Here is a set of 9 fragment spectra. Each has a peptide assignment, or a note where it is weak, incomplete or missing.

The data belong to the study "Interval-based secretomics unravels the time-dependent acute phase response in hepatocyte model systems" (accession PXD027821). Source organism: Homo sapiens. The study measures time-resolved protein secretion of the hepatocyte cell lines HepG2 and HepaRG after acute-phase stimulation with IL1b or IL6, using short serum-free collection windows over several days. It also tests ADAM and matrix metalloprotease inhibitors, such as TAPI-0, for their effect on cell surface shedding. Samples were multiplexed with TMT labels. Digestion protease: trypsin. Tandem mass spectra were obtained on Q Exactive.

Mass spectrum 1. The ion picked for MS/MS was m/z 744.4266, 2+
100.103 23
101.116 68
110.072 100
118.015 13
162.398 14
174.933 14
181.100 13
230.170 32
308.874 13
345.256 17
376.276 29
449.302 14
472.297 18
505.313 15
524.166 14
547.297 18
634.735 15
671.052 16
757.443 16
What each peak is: nothing assigned
Sequence: no reliable match

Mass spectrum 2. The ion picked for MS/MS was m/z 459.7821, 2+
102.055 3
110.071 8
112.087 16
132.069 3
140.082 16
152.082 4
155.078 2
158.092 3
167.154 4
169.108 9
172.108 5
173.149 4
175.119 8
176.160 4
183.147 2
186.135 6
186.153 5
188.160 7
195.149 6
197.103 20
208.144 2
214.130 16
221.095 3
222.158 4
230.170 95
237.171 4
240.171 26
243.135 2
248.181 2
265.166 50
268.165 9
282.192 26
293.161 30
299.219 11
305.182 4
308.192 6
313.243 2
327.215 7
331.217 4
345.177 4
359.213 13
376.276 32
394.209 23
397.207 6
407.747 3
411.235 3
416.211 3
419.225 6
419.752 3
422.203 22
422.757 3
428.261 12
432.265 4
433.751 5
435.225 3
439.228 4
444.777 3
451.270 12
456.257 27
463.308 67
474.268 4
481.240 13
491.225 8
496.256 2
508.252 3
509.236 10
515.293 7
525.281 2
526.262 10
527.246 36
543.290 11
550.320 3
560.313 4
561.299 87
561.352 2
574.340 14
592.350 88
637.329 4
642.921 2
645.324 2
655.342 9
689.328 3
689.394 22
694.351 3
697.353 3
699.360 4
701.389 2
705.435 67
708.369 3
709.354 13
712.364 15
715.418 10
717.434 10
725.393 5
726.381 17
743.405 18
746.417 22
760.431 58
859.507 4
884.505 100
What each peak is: nothing assigned
Sequence: no peptide assigned

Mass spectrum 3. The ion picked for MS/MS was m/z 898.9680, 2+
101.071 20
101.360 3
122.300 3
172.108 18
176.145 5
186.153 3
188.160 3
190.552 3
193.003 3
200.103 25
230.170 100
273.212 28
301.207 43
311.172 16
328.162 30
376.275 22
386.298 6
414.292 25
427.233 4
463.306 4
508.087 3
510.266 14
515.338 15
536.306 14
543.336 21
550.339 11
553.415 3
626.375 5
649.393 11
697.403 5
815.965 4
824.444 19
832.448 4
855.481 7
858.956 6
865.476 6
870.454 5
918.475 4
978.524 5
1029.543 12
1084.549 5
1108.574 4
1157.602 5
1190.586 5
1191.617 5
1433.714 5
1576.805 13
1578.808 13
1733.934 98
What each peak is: nothing assigned
Sequence: no peptide assigned

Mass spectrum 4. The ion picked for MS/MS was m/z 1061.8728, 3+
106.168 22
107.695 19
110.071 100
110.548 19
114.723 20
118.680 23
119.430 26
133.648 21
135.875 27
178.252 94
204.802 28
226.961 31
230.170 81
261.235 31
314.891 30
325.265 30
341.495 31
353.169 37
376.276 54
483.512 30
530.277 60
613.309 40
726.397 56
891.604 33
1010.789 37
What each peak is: nothing assigned
Sequence: unidentified

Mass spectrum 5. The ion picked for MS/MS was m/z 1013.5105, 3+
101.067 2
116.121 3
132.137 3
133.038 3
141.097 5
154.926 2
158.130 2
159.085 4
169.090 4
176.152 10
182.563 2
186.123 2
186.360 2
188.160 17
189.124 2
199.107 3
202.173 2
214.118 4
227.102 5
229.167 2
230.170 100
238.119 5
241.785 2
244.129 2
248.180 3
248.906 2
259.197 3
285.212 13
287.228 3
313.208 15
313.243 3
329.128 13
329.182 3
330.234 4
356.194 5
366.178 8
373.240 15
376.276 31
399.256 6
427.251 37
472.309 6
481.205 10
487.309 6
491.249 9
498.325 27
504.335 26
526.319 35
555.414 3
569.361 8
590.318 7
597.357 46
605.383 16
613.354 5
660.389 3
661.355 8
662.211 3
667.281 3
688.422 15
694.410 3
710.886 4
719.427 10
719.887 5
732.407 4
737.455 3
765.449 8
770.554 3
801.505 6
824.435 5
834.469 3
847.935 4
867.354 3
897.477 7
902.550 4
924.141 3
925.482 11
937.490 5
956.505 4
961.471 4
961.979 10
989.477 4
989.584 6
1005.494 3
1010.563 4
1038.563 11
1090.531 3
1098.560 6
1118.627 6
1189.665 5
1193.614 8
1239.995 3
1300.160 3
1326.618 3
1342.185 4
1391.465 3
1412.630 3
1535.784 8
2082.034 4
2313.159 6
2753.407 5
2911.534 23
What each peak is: y_1 = 376.28, y_2 = 504.34, y_3 = 605.38, b_2 = 491.25, b_3 = 590.32, b_4 = 661.36, b_7 = 989.48, y_2-NH3 = 487.31, y_4-CH4SO = 688.42, y_5-CH4SO = 801.51, y_6-CH4SO = 902.55, y_7-CH4SO = 989.58, y_8-CH4SO = 1118.63, y_9-CH4SO = 1189.67, b_2-CH4SO = 427.25, b_3-CH4SO = 526.32, b_4-CH4SO = 597.36, b_5-CH4SO = 694.41, b_6-CH4SO = 765.45, b_7-CH4SO = 925.48, b_8-CH4SO = 1038.56, b_12-CH4SO = 1535.78, intact tag = 230.17
Sequence: (+229.16)-M(+15.99)NVAPAC(+57.02)LPERDWAESTLM(+15.99)TQK(+229.16)
Confidence: 90%
Elemental formula: C124[13C]8H214N32[15N]2O41S3; Monoisotopic mass: 3037.5077 Da; Intensity explained: 50%; Species: Homo sapiens; Order not fixed by the main ion series: M1-N2, P5-C7, L8-M19

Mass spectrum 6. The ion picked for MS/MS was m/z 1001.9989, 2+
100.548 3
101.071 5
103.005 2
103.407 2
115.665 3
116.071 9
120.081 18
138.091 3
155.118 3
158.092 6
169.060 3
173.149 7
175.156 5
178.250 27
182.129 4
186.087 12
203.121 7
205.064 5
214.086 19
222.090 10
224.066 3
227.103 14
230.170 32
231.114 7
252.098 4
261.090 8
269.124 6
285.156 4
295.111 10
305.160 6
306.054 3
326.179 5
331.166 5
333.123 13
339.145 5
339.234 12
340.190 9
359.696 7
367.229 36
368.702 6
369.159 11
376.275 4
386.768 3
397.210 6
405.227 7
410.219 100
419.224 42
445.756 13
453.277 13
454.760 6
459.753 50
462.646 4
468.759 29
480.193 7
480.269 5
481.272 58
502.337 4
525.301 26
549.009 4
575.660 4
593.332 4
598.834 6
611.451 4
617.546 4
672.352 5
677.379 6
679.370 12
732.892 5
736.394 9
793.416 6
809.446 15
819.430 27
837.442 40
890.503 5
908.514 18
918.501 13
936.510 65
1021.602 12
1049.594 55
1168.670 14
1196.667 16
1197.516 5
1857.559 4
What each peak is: y_1 = 116.07, b_1 = 367.23, b_2 = 481.27, b_4 = 679.37, b_5 = 736.39, b_6 = 837.44, b_7 = 936.51, b_8 = 1049.59, b_8 2+ = 525.30, b_9 = 1196.67, b_9 2+ = 598.83, b_10 2+ = 672.35, y_2-H2O = 227.10, b_6-H2O = 819.43, b_7-H2O = 918.50, a_1 = 339.23, a_2 = 453.28, a_6 = 809.45, a_7 = 908.51, a_8 = 1021.60, a_9 = 1168.67, int(GQV) = 285.16, int(M(+15.99)GQ) = 333.12, int(FM(+15.99)GQ) = 480.19, imm(Q) = 101.07, imm(F) = 120.08, intact tag = 230.17
Sequence: (+229.16)-HNPTGTVLFM(+15.99)GQVMEP
Confidence: 95%
Runners-up: (+229.16)-HNPTGTVLFMGQVM(+15.99)EP (5%)
Elemental formula: C85[13C]4H140N21[15N]O26S2; Monoisotopic mass: 2001.9855 Da; Intensity explained: 51%; Species: Homo sapiens; Order not fixed by the main ion series: P3-T4, G11-E15

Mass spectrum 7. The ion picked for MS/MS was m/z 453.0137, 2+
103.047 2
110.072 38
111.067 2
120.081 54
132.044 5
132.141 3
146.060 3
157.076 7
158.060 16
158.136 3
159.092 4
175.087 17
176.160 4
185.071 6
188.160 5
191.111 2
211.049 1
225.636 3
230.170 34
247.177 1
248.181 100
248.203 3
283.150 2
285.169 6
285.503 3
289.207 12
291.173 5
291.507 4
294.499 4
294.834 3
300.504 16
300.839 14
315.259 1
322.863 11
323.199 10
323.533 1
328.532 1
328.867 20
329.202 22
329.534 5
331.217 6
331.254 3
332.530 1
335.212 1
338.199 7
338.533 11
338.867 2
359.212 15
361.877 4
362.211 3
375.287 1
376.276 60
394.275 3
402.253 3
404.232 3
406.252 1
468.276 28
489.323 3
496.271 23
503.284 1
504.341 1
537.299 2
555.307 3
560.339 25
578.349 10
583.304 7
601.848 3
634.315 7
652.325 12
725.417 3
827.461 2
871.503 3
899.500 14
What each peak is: nothing assigned
Sequence: unidentified

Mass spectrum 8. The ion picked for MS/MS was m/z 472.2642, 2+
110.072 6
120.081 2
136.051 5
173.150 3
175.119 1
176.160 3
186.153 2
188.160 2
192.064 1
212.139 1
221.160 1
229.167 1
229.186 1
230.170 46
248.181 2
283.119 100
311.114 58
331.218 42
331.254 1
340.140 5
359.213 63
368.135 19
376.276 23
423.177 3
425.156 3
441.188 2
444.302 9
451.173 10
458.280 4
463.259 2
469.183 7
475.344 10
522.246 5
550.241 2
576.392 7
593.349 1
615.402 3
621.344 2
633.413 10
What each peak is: nothing assigned
Sequence: unidentified

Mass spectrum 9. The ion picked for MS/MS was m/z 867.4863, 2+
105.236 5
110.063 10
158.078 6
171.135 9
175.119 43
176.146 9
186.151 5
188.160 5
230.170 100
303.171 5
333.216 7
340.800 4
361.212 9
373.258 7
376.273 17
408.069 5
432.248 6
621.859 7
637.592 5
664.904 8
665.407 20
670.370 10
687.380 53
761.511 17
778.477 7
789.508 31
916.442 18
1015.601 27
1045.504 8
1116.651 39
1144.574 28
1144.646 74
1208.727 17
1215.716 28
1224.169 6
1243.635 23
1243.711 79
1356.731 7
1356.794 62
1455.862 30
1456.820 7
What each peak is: y_1 = 175.12, y_6 = 687.38, b_1 = 361.21, b_2 = 432.25, b_3 = 789.51, b_6 = 1144.65, y_10-NH3 = 1356.73, a_1 = 333.22, a_3 = 761.51, a_6 = 1116.65, intact tag = 230.17
Sequence: (+229.16)-MAK(+229.16)EEPQSISR
Confidence: 70%
Runners-up: anything else (30%)